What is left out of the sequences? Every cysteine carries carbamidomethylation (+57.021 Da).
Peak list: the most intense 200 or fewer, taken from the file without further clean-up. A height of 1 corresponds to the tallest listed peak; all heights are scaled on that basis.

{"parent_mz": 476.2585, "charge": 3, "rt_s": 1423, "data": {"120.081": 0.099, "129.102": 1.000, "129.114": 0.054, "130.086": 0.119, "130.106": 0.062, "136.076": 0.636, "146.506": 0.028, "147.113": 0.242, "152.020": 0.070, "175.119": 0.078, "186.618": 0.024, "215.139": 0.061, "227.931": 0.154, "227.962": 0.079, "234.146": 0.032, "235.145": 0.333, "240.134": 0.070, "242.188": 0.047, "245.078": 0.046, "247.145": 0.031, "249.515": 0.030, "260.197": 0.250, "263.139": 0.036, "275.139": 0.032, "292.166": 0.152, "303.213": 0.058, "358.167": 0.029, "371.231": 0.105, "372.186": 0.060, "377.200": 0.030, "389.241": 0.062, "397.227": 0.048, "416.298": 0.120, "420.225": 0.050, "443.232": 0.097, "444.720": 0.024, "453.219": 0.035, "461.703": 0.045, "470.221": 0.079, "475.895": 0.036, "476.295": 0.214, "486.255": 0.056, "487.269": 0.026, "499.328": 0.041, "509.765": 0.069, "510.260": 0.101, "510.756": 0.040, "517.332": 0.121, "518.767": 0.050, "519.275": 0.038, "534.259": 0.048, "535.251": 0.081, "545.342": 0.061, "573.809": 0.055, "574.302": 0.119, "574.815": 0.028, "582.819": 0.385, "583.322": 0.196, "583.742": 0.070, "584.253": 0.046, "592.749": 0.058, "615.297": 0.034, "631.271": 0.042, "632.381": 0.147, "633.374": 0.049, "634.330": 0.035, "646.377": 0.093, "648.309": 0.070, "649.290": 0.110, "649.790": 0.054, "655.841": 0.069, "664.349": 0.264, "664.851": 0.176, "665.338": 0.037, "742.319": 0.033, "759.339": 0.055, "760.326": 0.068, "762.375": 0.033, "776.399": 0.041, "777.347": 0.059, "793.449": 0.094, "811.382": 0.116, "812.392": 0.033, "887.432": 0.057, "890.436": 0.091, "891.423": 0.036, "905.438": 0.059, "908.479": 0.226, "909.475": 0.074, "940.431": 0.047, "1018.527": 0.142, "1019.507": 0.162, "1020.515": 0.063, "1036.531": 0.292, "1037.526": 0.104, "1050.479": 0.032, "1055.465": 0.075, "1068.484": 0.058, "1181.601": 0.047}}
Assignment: VYKQDFEKEIK
Confidence: secure, 99%
Modifications: none | Elemental formula: C66H103N15O20 | Monoisotopic mass: 1425.7504 Da | Mass error: +2.3 ppm | Cleavages seen: 10 of 10 | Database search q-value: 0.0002 | Neutral mass: 1425.754 Da | Order taken from the database: none
Ions assigned:
147.113 y1
260.197 y2
389.241 y3
517.332 y4
646.377 y5
793.449 y6
397.227 y6(2+)
908.479 y7
1036.531 y8
518.767 y8(2+)
582.819 y9(2+)
664.349 y10(2+)
443.232 y10(3+)
263.139 b2
129.102 y1-H2O
130.086 y1-NH3
242.188 y2-H2O
371.231 y3-H2O
499.328 y4-H2O
1018.527 y8-H2O
1019.507 y8-NH3
509.765 y8-H2O(2+)
510.260 y8-NH3(2+)
573.809 y9-H2O(2+)
574.302 y9-NH3(2+)
655.841 y10-NH3(2+)
235.145 a2
292.166 internal-YK
372.186 internal-KQD
420.225 internal-YKQ
534.259 internal-FEKE
535.251 internal-YKQD
120.081 imm(F)
136.076 imm(Y)
130.106 y1-H2O iso1
583.322 y9(2+) iso1
664.851 y10(2+) iso1
909.475 y7 iso1
1020.515 y8-NH3 iso1
1037.526 y8 iso1

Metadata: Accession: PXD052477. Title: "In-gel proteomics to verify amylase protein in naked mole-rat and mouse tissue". Species in the dataset: Mus musculus and Heterocephalus glaber. Sample details: extract: in-gel tryptic digest. Proteolysis: trypsin. MS/MS on Orbitrap Exploris 480, fragmentation by HCD.